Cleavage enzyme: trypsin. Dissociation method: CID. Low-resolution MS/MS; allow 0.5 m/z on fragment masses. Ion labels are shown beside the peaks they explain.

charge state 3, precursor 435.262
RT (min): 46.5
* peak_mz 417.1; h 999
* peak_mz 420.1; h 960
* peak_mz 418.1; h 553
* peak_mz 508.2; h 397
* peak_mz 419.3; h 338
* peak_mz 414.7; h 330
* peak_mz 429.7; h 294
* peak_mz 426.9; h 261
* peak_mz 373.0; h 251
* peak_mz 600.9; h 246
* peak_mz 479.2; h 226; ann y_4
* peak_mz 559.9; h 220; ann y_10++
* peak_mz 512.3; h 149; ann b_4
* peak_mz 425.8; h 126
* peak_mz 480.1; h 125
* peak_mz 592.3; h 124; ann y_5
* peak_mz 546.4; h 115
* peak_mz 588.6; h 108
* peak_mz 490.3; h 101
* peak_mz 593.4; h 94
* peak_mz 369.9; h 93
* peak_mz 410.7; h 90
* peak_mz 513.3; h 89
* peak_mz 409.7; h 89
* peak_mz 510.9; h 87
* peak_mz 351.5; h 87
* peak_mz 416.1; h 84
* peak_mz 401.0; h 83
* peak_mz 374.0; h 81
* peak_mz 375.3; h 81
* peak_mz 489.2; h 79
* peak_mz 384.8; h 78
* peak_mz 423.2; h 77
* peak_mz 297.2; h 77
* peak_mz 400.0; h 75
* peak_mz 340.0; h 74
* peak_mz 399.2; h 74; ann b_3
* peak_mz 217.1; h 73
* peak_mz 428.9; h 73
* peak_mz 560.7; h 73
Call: (cam)-KVNLAELFKGK - outside chance, 25%; alternatively K(cam)VNLAELFKGK - outside chance, 10%; alternatively something else - favoured, 65%
Precursor neutral mass: 1302.764 Da